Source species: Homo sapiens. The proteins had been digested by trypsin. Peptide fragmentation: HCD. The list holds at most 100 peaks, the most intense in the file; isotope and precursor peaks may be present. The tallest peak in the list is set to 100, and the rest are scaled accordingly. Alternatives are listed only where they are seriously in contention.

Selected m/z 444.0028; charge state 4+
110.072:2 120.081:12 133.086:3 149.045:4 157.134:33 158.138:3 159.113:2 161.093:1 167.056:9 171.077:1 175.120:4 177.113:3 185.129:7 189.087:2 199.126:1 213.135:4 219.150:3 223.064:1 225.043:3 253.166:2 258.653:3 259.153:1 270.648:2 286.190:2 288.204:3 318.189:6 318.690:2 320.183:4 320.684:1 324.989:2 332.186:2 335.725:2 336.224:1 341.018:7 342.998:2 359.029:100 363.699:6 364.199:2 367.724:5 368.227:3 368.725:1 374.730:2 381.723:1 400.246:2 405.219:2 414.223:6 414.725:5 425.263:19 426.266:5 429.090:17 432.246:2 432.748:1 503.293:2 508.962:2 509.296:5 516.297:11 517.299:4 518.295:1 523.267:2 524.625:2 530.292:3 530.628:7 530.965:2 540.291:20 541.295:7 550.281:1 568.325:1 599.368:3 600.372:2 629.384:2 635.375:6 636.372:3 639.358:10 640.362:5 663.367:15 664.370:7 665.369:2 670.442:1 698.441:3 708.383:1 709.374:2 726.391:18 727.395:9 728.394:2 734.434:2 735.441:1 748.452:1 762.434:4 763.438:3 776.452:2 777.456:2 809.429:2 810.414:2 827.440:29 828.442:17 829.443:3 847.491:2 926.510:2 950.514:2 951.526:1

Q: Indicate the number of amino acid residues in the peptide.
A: 15 residues in total.

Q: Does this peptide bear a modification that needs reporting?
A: Yes, report oxidation on M6.

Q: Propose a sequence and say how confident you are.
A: ALLRVM[+15.9949]FVTSVDHLR
ID confidence: near certain

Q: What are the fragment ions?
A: 110.072 (imm. H), 120.081 (imm. F), 157.134 (a2), 158.138 (a2 M+1), 161.093 (internal TS-CO), 171.077 (internal TS-H2O), 175.120 (y1), 185.129 (b2), 189.087 (internal TS), 213.135 (y3(2+)), 219.150 (b4-NH3(2+)), 270.648 (y4(2+)), 288.204 (y2), 320.183 (y5(2+)), 320.684 (y5(2+) M+1), 363.699 (y6(2+)), 364.199 (y6(2+) M+1), 405.219 (y7-H2O(2+)), 414.223 (y7(2+)), 414.725 (y7(2+) M+1), 425.263 (y3), 426.266 (y3 M+1), 516.297 (internal LRVM[+15.9949]), 517.299 (internal LRVM[+15.9949] M+1), 523.267 (y4-NH3), 530.292 (y13(3+)), 540.291 (y4), 541.295 (y4 M+1), 550.281 (internal RVM[+15.9949]F), 639.358 (y5), 640.362 (y5 M+1), 708.383 (y6-H2O), 726.391 (y6), 727.395 (y6 M+1), 728.394 (y6 M+2), 809.429 (y7-H2O), 810.414 (y7-NH3), 827.440 (y7), 828.442 (y7 M+1), 829.443 (y7 M+2), 847.491 (b7), 926.510 (y8)

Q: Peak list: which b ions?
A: b2 and b7.